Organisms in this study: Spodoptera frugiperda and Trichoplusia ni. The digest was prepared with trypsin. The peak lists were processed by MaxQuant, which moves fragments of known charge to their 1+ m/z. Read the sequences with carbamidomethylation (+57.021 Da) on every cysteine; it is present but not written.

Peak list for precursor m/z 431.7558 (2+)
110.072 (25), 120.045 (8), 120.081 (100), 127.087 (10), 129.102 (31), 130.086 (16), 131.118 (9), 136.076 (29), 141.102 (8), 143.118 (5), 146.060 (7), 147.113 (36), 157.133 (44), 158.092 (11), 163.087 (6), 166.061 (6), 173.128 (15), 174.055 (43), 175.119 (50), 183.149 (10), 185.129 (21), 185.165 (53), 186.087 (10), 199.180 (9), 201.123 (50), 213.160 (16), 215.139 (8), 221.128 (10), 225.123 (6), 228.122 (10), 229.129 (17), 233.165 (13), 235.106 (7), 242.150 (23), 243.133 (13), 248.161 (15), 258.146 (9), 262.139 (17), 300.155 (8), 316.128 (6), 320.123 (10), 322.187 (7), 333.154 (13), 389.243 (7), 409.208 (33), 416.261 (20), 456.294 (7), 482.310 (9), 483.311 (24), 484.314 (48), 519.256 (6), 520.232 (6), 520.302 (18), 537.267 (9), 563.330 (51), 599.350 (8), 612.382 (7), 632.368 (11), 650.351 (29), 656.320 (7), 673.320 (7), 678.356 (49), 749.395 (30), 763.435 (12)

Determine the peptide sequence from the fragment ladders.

The precursor's neutral mass is 861.497 Da, given m/z 431.7558 and charge 2+.

Stepping through the y ions from the C-terminus, beginning from water plus a proton (19.018):
y1 147.113: +128.095 = K
y2 262.139: +115.026 = D
y3 409.208: +147.069 = F
y4 537.267: +128.059 = Q
y5 650.351: +113.084 = L/I
y6 763.435: +113.084 = L/I
From: last y ion; to: whole peptide (MH+); difference: 99.07 = V

Sequence matched: VLLQFDK (theoretical mass 861.496 Da). The mass differences alone cannot distinguish L from I.

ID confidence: secure
Marked peaks: {"120.081": "imm. F", "129.102": "y1-18", "130.086": "y1-17", "147.113": "y1", "185.165": "a2", "213.160": "b2", "262.139": "y2", "409.208": "y3", "519.256": "y4-18", "537.267": "y4", "650.351": "y5", "763.435": "y6"}